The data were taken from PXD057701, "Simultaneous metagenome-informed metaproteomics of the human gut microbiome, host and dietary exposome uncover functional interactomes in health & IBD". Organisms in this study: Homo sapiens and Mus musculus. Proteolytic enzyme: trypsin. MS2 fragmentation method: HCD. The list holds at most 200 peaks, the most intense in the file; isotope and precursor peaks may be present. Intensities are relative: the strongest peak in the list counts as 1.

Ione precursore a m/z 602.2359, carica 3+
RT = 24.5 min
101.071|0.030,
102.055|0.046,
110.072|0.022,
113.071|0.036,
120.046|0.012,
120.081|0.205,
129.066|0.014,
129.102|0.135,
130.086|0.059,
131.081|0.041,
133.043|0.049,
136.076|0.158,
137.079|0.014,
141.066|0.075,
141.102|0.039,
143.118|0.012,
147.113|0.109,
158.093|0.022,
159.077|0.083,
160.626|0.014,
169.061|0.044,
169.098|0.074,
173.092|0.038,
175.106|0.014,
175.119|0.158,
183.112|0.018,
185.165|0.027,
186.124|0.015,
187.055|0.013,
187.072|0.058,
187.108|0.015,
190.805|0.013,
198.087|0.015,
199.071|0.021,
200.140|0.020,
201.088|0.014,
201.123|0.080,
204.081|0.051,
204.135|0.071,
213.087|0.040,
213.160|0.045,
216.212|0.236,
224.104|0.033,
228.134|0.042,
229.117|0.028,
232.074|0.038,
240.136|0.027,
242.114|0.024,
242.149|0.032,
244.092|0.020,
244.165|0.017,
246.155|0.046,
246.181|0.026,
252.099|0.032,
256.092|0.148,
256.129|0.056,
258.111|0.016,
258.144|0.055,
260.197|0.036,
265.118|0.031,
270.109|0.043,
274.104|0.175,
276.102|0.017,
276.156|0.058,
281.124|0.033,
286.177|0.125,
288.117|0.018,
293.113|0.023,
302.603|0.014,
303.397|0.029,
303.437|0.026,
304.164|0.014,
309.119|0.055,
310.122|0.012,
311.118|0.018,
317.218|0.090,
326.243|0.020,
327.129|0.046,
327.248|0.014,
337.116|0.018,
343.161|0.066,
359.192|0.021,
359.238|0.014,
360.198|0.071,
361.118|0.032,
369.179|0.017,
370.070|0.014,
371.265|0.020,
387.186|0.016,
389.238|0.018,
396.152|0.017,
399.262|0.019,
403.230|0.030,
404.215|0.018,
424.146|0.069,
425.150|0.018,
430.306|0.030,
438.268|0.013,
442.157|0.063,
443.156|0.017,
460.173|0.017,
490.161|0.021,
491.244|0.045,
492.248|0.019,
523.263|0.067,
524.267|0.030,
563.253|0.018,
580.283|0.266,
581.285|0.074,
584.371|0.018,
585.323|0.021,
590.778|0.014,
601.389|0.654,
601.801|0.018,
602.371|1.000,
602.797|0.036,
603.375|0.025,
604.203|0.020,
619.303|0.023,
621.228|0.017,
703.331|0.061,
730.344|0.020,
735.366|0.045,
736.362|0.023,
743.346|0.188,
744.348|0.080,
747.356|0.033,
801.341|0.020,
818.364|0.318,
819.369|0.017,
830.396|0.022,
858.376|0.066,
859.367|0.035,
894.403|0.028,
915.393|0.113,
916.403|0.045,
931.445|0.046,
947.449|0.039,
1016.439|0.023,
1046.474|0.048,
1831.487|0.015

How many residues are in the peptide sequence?
Residues: 14.

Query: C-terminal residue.
Lysine (K).

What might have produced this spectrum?
C[Carbamidomethyl]AEENC[Carbamidomethyl]FM[Oxidation]QQSQEK
ID confidence: 0.99

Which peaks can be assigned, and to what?
ion	m/z
y1	147.113
y2	276.156
y3	404.215
y4	491.244
y5	619.303
y6	747.356
y7	894.403
b2	232.074
b3	361.118
b4	490.161
b5	604.203
y1-H2O	129.102
y1-NH3	130.086
y2-H2O	258.144
y3-NH3	387.186
y6-NH3	730.344
y7-CH4SO	830.396
a1	133.043
a2	204.081
immonium Q	101.071
immonium E	102.055
immonium F	120.081
y4 isotope	492.248

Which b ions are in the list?
b2, b3, b4 and b5.

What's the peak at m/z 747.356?
The ion observed at m/z 747.356 is y6. It represents the last 6 residues (QQSQEK), charge 1+.

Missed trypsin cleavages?
None.

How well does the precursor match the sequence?
m/z (calc) = 602.2360; error = -0.2 ppm.